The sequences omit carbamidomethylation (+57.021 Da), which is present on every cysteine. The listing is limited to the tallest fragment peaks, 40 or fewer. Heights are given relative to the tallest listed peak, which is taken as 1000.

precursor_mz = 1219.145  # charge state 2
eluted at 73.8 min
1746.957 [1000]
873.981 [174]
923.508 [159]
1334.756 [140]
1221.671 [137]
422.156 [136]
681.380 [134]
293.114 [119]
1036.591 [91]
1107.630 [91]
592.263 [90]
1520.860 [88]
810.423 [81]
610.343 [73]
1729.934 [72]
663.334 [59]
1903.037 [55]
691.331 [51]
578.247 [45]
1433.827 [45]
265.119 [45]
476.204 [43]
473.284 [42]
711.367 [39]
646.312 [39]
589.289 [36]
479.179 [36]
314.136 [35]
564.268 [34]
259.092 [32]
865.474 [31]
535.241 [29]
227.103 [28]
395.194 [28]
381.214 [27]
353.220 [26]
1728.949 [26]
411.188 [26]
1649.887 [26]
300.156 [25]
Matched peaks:
- 473.284: y4+
- 610.343: y5+ +H
- 681.380: y6+ +A
- 810.423: y7+ +E
- 923.508: y8+ +L
- 1036.591: y9+ +I
- 1107.630: y10+ +A
- 1221.671: y11+ +N
- 1334.756: y12+ +L
- 1433.827: y13+ +V
- 1520.860: y14+ +S
- 1649.887: y15+ +E
- 1746.957: y16+ +P
- 873.981: y16++
- 1903.037: y18+ +GV
- 293.114: b2+ +YE
- 422.156: b3+ +E
- 535.241: b4+ +L
- 592.263: b5+ +G
- 691.331: b6+ +V
- 1728.949: y16-H2O+
- 1729.934: y16-NH3+
- 865.474: y16-NH3++
- 265.119: a2+
- 564.268: a5+
- 663.334: a6+
- 227.103: int. PE
- 259.092: int. EE
- 300.156: int. ELG
- 314.136: int. PES
Putative peptide: YEELGVPESVLNAILEAHNAIR (very strong, 99%)
Modifications: none
Matched intensity: 90%
Bond coverage: 17 of 21
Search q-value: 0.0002
Order taken from the database: Y1-E2, N19-R22

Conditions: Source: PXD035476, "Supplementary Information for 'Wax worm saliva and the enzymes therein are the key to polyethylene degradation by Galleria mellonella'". Sampled organism(s): Galleria mellonella. Conditions of this sample: material: saliva; time: larva; medium: beeswax. Proteolysis was carried out with trypsin. Instrument = Q Exactive HF.